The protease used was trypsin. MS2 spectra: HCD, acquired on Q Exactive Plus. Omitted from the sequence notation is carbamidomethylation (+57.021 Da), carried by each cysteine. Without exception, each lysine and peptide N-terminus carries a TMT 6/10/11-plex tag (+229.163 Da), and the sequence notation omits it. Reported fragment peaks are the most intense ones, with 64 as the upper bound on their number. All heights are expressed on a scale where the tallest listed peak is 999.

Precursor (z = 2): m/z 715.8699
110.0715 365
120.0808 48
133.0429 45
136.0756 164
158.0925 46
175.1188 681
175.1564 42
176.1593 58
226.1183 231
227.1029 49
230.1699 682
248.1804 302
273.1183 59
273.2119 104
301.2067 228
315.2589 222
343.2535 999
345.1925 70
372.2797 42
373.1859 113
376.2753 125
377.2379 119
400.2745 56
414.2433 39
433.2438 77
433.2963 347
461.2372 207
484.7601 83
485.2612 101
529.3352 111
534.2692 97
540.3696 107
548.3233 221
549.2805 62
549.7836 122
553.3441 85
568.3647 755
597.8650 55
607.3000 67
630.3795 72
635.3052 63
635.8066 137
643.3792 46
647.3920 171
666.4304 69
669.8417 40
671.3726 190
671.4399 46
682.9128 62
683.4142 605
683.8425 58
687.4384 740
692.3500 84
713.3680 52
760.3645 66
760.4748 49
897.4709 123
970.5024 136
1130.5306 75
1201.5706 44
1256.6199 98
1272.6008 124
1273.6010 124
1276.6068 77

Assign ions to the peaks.
y1 +R at 175.1188; y4 +LMD at 534.2692; y6 +PE at 760.3645; y8 +PL at 970.5024; y9 +C at 1130.5306; b1 +A at 301.2067; b2 +C at 461.2372; b4 +PL at 671.3726; b6 +PE at 897.4709; b9 +LMD at 1256.6199; y1-NH3 at 158.0925; y2-NH3 at 273.1183; a1 at 273.2119; a2 at 433.2438; a4 at 643.3792; Imm-C(cam) at 133.0429; cleaved tag at 230.1699

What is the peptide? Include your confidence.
{"ACPLPELMDR": "secure"}

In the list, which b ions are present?
b1, b2, b4, b6 and b9.

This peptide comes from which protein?
Probable dual-specificity RNA methyltransferase RlmN (rlmN, A0A6P1ZKG7), residues 235 to 244.